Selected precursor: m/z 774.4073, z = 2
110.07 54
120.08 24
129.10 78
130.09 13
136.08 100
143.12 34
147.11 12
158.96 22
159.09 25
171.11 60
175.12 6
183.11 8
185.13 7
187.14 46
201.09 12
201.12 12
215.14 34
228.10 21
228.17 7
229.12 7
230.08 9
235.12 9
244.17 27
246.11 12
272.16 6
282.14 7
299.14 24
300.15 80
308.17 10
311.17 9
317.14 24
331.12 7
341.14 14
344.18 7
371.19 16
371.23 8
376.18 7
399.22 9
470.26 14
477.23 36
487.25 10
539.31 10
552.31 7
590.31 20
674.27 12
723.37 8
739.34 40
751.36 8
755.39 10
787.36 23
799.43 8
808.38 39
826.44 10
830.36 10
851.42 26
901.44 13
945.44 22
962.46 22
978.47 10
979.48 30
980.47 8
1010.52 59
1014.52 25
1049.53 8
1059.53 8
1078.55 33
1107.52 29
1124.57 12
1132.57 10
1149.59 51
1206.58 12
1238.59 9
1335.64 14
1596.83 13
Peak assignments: imm. F = 120.08, y1-H2O = 129.10, y1-NH3 = 130.09, a2 = 143.12, y1 = 147.11, b2 = 171.11, a3 = 272.16, b3-H2O = 282.14, b3 = 300.15, int(TND) = 331.12, y3 = 376.18, b4 = 399.22, b5 = 470.26, y4 = 477.23, y5 = 590.31, y7 = 851.42, y8-NH3 = 962.46, y8 = 979.48, y9 = 1078.55, y10-NH3 = 1132.57, y10 = 1149.59
Rank 1: VAEVAVQNFITNDK
Match confidence: 0.99
Formula: C68H110N18O23 | Calculated monoisotopic mass: 1546.7991 Da | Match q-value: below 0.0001 | Source protein: Eukaryotic peptide chain release factor subunit 1 (SUP45, P12385) | Location: 202-215 | Species: Saccharomyces cerevisiae | Neutral mass: 1546.800 Da | Residues whose order the peaks leave open: V1-A2, N8-F9, N12-D13
Likely also present: VKPGADEGFIYYDNTWNNPSATDTYKK (4+, m/z 774.37): b2 = 228.17, y6 = 755.39, b9 = 901.44, y9 = 1010.52, b10 = 1014.52, y11 = 1238.59

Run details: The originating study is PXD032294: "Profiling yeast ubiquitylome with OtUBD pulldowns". Sampled organism(s): Saccharomyces cerevisiae. Conditions of this sample: material: whole cell lysate, affinity pulldown eluate; medium: YPD; time: mid-exponential phase. Digestion protease: trypsin. Instrument = Q Exactive.